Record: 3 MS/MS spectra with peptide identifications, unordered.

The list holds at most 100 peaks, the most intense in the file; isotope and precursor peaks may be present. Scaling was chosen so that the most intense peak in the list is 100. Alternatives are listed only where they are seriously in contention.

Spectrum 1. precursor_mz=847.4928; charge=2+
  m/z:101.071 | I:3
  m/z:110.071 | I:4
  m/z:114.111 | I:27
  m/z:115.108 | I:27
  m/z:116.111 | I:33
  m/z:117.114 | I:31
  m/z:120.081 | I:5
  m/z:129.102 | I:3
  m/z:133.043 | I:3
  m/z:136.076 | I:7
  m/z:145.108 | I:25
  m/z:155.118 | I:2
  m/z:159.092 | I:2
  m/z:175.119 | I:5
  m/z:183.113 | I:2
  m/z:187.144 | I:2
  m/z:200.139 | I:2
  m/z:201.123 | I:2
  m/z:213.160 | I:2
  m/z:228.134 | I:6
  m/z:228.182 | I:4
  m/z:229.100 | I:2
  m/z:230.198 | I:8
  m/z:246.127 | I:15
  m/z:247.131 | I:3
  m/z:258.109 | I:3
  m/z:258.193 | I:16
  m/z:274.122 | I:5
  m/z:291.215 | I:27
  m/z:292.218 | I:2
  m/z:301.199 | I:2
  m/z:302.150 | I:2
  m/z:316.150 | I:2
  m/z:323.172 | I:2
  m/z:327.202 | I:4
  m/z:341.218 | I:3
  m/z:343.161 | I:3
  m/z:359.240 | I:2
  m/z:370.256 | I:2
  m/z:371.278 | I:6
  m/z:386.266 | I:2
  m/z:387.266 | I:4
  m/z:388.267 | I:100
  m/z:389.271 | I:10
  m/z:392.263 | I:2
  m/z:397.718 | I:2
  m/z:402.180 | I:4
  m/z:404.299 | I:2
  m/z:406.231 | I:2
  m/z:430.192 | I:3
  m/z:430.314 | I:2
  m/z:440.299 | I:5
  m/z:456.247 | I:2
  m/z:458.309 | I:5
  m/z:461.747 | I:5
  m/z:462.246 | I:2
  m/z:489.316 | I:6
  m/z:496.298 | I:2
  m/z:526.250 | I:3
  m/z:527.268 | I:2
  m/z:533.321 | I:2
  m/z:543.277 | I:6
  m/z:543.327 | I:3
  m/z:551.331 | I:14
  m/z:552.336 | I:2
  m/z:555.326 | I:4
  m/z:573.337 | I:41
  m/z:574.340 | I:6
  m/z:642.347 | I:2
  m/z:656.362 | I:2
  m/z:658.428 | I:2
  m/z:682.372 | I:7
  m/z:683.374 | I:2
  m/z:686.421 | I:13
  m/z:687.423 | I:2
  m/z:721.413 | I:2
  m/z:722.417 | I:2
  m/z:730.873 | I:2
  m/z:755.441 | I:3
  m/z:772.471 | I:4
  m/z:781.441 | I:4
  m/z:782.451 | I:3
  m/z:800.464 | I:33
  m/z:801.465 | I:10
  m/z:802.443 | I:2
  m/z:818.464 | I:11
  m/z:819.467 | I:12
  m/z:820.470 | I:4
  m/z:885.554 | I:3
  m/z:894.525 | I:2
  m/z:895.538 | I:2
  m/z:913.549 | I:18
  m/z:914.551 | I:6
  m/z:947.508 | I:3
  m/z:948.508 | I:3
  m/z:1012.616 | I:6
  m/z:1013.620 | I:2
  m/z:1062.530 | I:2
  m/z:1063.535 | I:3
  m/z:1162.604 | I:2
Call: [iTRAQ4plex]-ILSDLNLVMYPK[iTRAQ4plex] 99%
Precursor error: -1.0 ppm; Taxon: Mus musculus
What each peak is: 114.111 reporter ion; 115.108 reporter ion; 116.111 reporter ion; 117.114 reporter ion; 136.076 immonium Y; 145.108 cleaved tag; 183.113 internal-LS-H2O; 200.139 internal-LN-CO; 201.123 internal-LS; 213.160 internal-LV; 228.134 internal-LN; 230.198 a1; 258.193 b1; 291.215 y1; 292.218 y1 isotope; 316.150 internal-LSD; 327.202 internal-NLV; 341.218 internal-LNL; 343.161 internal-DLN; 370.256 y2-H2O; 371.278 b2; 388.267 y2; 389.271 y2 isotope; 430.192 internal-SDLN; 430.314 a3; 440.299 b3-H2O; 456.247 internal-DLNL; 458.309 b3; 533.321 y3-H2O; 551.331 y3; 552.336 y3 isotope; 555.326 b4-H2O; 573.337 b4; 574.340 b4 isotope; 658.428 a5; 682.372 y4; 683.374 y4 isotope; 686.421 b5; 687.423 b5 isotope; 772.471 a6; 781.441 y5; 782.451 y5 isotope; 800.464 b6; 801.465 b6 isotope; 885.554 a7; 894.525 y6; 913.549 b7; 914.551 b7 isotope; 1012.616 b8; 1013.620 b8 isotope

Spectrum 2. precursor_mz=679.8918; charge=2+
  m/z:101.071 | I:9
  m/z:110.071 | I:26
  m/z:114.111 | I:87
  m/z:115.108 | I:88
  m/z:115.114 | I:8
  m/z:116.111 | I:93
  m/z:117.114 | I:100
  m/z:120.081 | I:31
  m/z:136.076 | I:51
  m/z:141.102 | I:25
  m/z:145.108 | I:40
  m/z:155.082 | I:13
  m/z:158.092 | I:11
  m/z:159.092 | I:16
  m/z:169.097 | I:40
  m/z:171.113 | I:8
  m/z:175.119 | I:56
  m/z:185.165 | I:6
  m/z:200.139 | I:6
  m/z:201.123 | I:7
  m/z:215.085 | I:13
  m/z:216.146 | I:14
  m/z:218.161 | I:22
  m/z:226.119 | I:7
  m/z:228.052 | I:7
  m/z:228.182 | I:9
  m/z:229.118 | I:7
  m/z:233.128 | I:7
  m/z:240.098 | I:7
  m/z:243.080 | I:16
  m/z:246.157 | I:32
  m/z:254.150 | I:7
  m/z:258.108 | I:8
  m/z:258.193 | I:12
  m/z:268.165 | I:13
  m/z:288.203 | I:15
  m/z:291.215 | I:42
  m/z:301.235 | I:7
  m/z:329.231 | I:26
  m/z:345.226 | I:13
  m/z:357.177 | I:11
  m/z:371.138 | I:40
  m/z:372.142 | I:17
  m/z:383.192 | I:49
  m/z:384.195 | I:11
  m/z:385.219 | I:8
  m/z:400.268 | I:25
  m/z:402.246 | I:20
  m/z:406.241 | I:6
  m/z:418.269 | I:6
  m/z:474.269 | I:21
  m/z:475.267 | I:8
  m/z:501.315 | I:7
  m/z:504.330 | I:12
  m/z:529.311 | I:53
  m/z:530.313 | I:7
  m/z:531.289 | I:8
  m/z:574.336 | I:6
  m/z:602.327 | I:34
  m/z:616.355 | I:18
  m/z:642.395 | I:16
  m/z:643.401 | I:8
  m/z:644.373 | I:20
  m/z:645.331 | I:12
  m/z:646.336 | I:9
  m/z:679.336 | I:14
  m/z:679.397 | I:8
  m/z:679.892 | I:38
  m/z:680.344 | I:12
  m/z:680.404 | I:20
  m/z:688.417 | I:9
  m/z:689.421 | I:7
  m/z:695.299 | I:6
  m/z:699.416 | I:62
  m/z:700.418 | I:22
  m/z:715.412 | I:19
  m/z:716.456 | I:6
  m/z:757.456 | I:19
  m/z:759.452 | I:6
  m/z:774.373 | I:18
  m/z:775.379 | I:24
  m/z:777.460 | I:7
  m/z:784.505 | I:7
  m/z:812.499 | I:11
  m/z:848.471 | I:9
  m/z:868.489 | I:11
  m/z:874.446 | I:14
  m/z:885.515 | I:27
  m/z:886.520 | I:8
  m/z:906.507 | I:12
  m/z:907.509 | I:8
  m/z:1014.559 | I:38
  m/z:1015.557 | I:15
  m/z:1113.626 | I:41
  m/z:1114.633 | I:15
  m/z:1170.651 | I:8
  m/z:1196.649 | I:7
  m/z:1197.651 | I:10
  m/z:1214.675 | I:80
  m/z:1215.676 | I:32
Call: [iTRAQ4plex]-ELSQLLNEIR 95%
Precursor error: +0.2 ppm; Taxon: Mus musculus
What each peak is: 101.071 immonium Q; 114.111 reporter ion; 115.108 reporter ion; 115.114 reporter ion; 116.111 reporter ion; 117.114 reporter ion; 145.108 cleaved tag; 158.092 y1-NH3; 175.119 y1; 246.157 a1; 288.203 y2; 474.269 b3; 531.289 y4; 574.336 a4; 602.327 b4; 644.373 y5; 679.892 precursor++; 715.412 b5; 757.456 y6; 868.489 y7-NH3; 885.515 y7; 886.520 y7 isotope

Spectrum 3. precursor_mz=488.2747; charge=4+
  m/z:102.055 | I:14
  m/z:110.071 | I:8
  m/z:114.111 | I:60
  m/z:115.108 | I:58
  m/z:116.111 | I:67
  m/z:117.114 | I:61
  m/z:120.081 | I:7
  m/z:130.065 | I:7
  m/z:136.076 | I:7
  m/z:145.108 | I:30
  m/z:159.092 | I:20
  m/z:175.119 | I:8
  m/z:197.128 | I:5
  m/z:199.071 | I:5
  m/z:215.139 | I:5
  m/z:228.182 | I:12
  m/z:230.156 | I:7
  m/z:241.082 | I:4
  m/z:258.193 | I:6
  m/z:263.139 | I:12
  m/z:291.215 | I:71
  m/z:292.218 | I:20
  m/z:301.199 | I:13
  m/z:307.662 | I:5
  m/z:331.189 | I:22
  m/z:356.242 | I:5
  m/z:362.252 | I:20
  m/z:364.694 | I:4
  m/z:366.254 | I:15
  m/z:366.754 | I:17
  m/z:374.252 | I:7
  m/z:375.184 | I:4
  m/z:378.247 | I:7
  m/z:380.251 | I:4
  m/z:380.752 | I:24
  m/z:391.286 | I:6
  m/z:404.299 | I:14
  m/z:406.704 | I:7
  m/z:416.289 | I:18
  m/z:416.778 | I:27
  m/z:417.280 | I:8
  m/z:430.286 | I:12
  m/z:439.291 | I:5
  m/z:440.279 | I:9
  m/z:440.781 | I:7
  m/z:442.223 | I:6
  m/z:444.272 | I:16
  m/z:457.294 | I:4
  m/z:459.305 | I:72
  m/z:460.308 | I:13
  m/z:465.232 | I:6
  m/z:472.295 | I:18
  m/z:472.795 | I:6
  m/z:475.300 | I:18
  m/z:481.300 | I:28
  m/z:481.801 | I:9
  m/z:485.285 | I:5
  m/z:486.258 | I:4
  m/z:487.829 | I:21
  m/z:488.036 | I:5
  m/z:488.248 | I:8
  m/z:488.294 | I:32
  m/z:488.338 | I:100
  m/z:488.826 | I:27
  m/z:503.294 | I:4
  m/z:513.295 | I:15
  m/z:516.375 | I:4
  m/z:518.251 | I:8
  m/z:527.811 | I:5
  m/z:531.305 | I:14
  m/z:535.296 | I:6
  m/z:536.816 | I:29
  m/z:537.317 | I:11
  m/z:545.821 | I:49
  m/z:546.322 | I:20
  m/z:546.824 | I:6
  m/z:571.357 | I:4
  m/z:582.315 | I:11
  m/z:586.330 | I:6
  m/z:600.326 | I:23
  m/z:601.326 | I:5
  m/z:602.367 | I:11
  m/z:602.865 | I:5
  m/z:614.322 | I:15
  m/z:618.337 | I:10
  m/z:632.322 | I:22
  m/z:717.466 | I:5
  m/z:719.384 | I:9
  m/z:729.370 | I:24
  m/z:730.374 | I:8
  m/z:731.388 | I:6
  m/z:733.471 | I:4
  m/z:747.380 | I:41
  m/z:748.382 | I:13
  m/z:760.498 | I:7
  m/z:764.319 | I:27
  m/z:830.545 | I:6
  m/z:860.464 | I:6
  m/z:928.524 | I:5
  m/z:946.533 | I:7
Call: [iTRAQ4plex]-WLSSEIEETK[iTRAQ4plex]PAK[iTRAQ4plex] 90%
Precursor error: -7.1 ppm; Taxon: Mus musculus
What each peak is: 102.055 immonium E; 114.111 reporter ion; 115.108 reporter ion; 116.111 reporter ion; 117.114 reporter ion; 145.108 cleaved tag; 159.092 immonium W; 230.156 y3++; 291.215 y1; 292.218 y1 isotope; 331.189 b1; 356.242 internal-TK[iTRAQ4plex]-H2O; 362.252 y2; 366.254 y4++; 374.252 internal-TK[iTRAQ4plex]; 416.778 y5++; 417.280 y5++ isotope; 444.272 b2; 459.305 y3; 460.308 y3 isotope; 472.295 y6-H2O++; 472.795 y6-H2O++ isotope; 481.300 y6++; 481.801 y6++ isotope; 485.285 internal-ETK[iTRAQ4plex]-H2O; 503.294 internal-ETK[iTRAQ4plex]; 513.295 b3-H2O; 531.305 b3; 536.816 y7-H2O++; 537.317 y7-H2O++ isotope; 545.821 y7++; 546.322 y7++ isotope; 546.824 y7++ 2nd isotope; 600.326 b4-H2O; 601.326 b4-H2O isotope; 602.367 y8++; 602.865 y8++ isotope; 618.337 b4; 719.384 a5; 729.370 b5-H2O; 730.374 b5-H2O isotope; 747.380 b5; 748.382 b5 isotope; 860.464 b6

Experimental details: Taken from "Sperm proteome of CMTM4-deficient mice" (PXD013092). The biological material was derived from Mus musculus. The sample: material: sperm; itraq mix: Cmtm4 knockout and wild type. Digestion was done with trypsin. The experiment used Q Exactive as its mass spectrometer.